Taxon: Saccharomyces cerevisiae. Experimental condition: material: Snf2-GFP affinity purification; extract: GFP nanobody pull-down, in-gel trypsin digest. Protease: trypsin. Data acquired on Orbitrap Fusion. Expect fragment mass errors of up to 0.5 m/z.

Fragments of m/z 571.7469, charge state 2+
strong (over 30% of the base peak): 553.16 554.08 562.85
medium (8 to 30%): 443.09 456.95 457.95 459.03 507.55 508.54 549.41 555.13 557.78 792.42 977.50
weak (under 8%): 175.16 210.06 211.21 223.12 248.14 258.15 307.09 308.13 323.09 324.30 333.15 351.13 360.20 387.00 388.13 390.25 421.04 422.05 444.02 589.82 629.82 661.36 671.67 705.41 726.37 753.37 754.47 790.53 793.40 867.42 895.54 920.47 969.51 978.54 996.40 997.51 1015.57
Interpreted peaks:
ion	m/z
y3 +NEK	390.25
y5 +EW	705.41
y6 +S	792.42
y7 +Q	920.47
y8 +G	977.50
b3 +[Formyl]-HGQ	351.13
b6 +SEW	753.37
b7 +N	867.42
b8 +E	996.40
b3-H2O	333.15
b4-NH3	421.04
precursor-H2O^2+	562.85
y6 isotope	793.40
b8 isotope	997.51
Peptide matches:
#1 [Formyl]-HGQSEWNEK: good
PTMs: formylation on the N-terminus
Elemental formula: C48H67N15O18
Calculated monoisotopic mass: 1141.4789 Da
Explained intensity: 35%
Protein's organism: Saccharomyces cerevisiae
Observed mass: 1141.479 Da